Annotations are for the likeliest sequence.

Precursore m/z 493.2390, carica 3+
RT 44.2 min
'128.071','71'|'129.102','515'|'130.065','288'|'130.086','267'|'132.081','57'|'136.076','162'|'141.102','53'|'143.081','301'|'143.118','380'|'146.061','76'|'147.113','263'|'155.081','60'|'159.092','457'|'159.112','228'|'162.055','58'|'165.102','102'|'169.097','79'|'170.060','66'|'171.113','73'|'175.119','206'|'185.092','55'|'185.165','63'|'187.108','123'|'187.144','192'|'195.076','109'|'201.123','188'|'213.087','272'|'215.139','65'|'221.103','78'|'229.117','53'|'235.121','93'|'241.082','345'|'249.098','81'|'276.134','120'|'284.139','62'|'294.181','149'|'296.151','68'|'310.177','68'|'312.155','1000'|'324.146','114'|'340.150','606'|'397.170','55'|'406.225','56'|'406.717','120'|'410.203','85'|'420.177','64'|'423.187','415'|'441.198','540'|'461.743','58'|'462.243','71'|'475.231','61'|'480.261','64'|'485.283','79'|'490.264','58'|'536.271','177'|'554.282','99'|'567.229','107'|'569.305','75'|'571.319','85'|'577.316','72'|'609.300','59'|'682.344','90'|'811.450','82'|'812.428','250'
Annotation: -
Best match: unidentified
Observed mass: 1476.695 Da

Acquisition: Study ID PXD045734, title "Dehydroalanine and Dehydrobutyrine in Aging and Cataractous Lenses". The sample analysed here came from Homo sapiens. The study quantifies dehydroalanine and dehydrobutyrine modifications on human lens proteins as a function of donor age and age-related nuclear cataract. Lenses from donors of different age groups, with or without cataract, were dissected into regions and fractionated by solubility before label-free proteomics. Conditions of this sample: material: lens fiber cells; extract: urea-insoluble fraction; lens region: cortex. The sample was digested using trypsin. The instrument in this experiment was Q Exactive; ions were fragmented by HCD.